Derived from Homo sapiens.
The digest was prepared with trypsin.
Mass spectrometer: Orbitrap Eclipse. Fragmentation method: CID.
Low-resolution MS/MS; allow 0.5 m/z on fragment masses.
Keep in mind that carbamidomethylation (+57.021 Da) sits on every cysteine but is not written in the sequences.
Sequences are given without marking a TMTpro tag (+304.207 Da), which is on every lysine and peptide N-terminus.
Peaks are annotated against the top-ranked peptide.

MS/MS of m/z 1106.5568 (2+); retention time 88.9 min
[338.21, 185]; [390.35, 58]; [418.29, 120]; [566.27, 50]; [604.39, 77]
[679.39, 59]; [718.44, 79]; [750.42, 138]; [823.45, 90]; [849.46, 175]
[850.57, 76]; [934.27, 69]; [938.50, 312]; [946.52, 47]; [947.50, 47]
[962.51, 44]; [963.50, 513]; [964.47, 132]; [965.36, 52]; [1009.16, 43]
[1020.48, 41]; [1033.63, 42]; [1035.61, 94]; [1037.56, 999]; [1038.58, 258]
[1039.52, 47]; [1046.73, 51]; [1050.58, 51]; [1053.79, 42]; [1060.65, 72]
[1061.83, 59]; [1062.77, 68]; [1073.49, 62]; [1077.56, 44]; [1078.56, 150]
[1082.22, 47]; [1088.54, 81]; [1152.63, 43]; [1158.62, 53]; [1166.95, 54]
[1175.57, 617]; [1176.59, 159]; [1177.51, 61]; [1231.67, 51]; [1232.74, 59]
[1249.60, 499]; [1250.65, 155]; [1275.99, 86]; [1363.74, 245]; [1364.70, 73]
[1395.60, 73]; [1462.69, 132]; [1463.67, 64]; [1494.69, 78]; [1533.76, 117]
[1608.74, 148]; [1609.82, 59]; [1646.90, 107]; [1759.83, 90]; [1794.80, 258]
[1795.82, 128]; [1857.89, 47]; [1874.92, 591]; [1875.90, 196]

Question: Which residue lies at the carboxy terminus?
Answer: Arginine (R).

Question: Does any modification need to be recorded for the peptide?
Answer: Nope.

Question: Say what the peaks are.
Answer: y2 at 338.21, y4 at 566.27, y5 at 679.39, y6 at 750.42, y9 at 1037.56, y10 at 1152.63, y11 at 1249.60, y12 at 1363.74, y13 at 1494.69, y14 at 1608.74, y16 at 1794.80, b1 at 418.29, b3 at 604.39, b4 at 718.44, b6 at 963.50, b7 at 1060.65, b8 at 1175.57, b11 at 1462.69, b12 at 1533.76, b13 at 1646.90, b14 at 1759.83, b15 at 1874.92, y8-H2O at 962.51, y9-NH3 at 1020.48, y11-H2O at 1231.67, b6-NH3 at 946.52, b8-NH3 at 1158.62, b15-NH3 at 1857.89, a1 at 390.35, b5 or y7 at 849.46, b6 M+1 at 964.47, y9 M+1 at 1038.58, b7 M+1 at 1061.83, b8 M+1 at 1176.59, y11 M+1 at 1250.65, y12 M+1 at 1364.70, b11 M+1 at 1463.67, y14 M+1 at 1609.82, y16 M+1 at 1795.82, b15 M+1 at 1875.90

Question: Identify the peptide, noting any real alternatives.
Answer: {"IGENMNPDGMVALLDYR": "firm, 99%"}

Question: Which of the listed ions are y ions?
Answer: y2, y4, y5, y6, y9, y10, y11, y12, y13, y14 and y16.